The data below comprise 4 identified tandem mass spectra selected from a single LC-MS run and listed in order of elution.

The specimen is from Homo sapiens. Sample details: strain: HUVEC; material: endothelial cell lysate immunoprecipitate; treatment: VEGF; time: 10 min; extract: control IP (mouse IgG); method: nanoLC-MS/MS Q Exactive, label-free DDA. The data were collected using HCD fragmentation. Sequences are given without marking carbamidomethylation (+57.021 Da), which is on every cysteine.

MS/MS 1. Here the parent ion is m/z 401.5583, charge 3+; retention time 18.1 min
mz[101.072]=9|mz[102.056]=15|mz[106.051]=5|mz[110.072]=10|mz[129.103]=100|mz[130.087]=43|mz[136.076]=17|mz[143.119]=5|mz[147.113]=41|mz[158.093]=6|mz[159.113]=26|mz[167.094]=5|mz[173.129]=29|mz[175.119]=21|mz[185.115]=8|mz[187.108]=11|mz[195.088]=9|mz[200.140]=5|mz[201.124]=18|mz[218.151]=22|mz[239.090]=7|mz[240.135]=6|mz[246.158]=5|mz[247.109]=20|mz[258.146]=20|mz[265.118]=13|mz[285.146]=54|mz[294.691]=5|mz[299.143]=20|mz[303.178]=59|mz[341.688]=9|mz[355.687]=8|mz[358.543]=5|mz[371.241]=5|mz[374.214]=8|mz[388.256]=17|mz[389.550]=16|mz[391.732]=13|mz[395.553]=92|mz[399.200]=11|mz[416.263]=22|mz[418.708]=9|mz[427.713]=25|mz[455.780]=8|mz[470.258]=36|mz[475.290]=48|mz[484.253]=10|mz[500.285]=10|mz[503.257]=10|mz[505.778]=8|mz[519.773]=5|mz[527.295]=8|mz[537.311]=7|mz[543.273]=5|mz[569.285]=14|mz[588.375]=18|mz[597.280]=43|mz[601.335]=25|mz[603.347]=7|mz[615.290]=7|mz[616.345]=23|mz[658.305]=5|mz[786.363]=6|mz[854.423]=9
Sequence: EYKGHLSGLAK
Match confidence: 0.99
Calculated mass: 1201.6455 Da; Intensity explained: 58%; Residues the ladder does not order: G4-H5, G8-L9
Peak annotations: 129.103 is y1-18; 395.553 is parent-18(3+); 475.290 is y5; 597.280 is b5-18; 130.087 is y1-17; 147.113 is y1; 427.713 is b8-18(2+); 218.151 is y2; 258.146 is int(LSG); 299.143 is b5-18(2+); 201.124 is y2-17; 588.375 is y6; 136.076 is immonium Y; 388.256 is y4; 102.056 is a1; 265.118 is a2; 391.732 is y8(2+); 399.200 is b7-18(2+); 110.072 is immonium H; 484.253 is b9-18(2+); 195.088 is int(GH); 854.423 is b8-18; 455.780 is y9(2+); 355.687 is b6-18(2+); 615.290 is b5; 537.311 is y10(2+); 240.135 is int(LSG-18); 358.543 is y10(3+); 294.691 is y6(2+); 167.094 is int(GH-28); 200.140 is y2-18; 519.773 is b10-18(2+)

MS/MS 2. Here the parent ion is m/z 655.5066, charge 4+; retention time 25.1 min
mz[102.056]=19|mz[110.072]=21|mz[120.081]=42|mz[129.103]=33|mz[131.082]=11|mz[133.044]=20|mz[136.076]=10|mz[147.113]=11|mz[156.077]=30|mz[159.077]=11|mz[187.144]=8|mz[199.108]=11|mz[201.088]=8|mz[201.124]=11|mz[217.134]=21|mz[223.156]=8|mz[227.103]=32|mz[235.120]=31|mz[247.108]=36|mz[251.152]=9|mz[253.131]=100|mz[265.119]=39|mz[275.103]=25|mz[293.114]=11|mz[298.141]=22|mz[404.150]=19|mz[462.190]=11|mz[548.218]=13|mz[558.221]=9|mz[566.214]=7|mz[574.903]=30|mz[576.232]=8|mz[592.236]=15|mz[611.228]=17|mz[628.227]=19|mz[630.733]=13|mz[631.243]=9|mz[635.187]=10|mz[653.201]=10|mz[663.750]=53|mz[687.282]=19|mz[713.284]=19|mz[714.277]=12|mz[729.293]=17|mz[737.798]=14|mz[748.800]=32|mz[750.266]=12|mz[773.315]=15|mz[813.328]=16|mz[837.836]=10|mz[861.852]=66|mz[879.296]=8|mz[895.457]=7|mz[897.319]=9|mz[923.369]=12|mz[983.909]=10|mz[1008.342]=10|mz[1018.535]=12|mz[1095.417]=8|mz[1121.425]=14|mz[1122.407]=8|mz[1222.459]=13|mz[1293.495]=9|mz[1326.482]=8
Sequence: GTSSCCPFPEAVACGDGHHCCPR
Match confidence: 0.90
Calculated mass: 2617.9978 Da; Intensity explained: 49%; Residues the ladder does not order: G1-T2, S3-C6, G15-D16, G17-H18, C20-R23
Peak annotations: 861.852 is y15(2+); 663.750 is y11(2+); 120.081 is immonium F; 748.800 is y13(2+); 227.103 is int(PE); 574.903 is y15(3+); 298.141 is int(PEA); 110.072 is immonium H; 133.044 is immonium C(cam); 713.284 is y12(2+); 628.227 is y10(2+); 102.056 is immonium E; 729.293 is y5; 813.328 is y14(2+); 592.236 is y4; 1222.459 is y21-17(2+); 548.218 is y9(2+); 750.266 is b7; 923.369 is y7; 199.108 is int(PE-28); 159.077 is b2; 131.082 is a2; 462.190 is y7(2+); 653.201 is b6; 983.909 is y17(2+); 635.187 is b6-18; 897.319 is b8; 201.088 is int(EA); 1095.417 is y9; 1326.482 is y11

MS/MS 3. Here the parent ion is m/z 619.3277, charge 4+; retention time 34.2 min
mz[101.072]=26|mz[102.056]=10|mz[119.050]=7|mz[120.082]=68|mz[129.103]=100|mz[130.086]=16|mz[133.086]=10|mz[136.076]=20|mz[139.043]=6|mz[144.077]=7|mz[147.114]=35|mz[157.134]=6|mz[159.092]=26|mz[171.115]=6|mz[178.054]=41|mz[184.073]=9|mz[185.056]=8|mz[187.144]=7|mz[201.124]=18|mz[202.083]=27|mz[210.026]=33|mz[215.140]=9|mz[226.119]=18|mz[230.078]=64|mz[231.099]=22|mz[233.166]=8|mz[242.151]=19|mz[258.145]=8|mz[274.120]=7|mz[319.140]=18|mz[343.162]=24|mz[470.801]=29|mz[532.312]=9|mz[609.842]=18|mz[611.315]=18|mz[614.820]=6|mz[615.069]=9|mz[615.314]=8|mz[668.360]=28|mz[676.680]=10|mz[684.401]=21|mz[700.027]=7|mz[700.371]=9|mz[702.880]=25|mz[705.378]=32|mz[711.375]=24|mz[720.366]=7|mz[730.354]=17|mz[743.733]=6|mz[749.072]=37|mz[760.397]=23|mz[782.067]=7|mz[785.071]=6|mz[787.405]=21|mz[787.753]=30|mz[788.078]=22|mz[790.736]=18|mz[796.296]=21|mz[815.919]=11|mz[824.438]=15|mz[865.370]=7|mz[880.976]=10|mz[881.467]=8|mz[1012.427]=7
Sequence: NDLENKIQDWYDKKGPAAIQK
Match confidence: 0.99
Calculated mass: 2473.2601 Da; Intensity explained: 55%; Residues the ladder does not order: N5-K6, Y11-D12, G15-Q20
Peak annotations: 129.103 is y1-18; 230.078 is b2; 749.072 is y19(3+); 147.114 is y1; 470.801 is y9(2+); 668.360 is y17(3+); 202.083 is a2; 101.072 is immonium Q; 159.092 is immonium W; 702.880 is y12(2+); 343.162 is b3; 711.375 is y18(3+); 760.397 is y13(2+); 787.405 is y20(3+); 684.401 is y7; 136.076 is immonium Y; 242.151 is int(IQ); 609.842 is y11(2+); 226.119 is int(GPA); 130.086 is y1-17; 824.438 is y14(2+); 815.919 is y14-17(2+); 880.976 is y15(2+); 102.056 is immonium E; 615.069 is parent-17(4+); 258.145 is y2-17; 614.820 is parent-18(4+)

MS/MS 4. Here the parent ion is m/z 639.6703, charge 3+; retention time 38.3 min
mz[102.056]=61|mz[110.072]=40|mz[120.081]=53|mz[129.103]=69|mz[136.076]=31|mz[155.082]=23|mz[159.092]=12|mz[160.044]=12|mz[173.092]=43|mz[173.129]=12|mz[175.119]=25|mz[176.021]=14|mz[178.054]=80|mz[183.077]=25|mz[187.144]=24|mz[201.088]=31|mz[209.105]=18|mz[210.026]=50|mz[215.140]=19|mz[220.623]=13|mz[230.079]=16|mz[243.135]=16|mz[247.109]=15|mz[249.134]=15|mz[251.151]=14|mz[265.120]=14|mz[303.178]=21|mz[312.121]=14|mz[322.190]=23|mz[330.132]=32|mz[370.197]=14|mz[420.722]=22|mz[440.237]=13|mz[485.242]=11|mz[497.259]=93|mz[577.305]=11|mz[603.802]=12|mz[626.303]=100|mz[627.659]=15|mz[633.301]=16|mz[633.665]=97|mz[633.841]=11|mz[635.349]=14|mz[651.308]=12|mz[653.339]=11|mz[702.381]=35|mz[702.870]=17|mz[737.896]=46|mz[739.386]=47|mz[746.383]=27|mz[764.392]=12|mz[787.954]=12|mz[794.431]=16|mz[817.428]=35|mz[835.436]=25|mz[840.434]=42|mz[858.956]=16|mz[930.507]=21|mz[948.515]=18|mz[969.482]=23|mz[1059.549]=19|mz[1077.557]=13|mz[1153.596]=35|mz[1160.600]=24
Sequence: EAEIAHIALETLEGHQR
Match confidence: 0.99
Calculated mass: 1915.9752 Da; Intensity explained: 73%; Residues the ladder does not order: E1-A2
Peak annotations: 626.303 is y5; 633.665 is parent-18(3+); 497.259 is y4; 102.056 is a1; 739.386 is y6; 737.896 is y13(2+); 173.092 is a2; 840.434 is y7; 110.072 is immonium H; 702.381 is y12(2+); 1153.596 is y10; 817.428 is b8-18; 330.132 is b3; 201.088 is b2; 746.383 is b7-18; 835.436 is b8; 183.077 is b2-18; 175.119 is y1; 1160.600 is b11-18; 187.144 is int(TL-28); 969.482 is y8; 322.190 is int(IAH); 420.722 is y7(2+); 930.507 is b9-18; 303.178 is y2; 215.140 is int(TL); 1059.549 is b10-18; 209.105 is int(AH); 948.515 is b9; 794.431 is y14(2+); 633.301 is b6-18; 858.956 is y15(2+); 243.135 is int(EI); 249.134 is y4(2+); 370.197 is y6(2+); 251.151 is int(HI); 312.121 is b3-18; 220.623 is y3(2+); 440.237 is y3; 1077.557 is b10; 651.308 is b6; 764.392 is b7; 577.305 is y10(2+); 485.242 is y8(2+); 633.841 is y11(2+)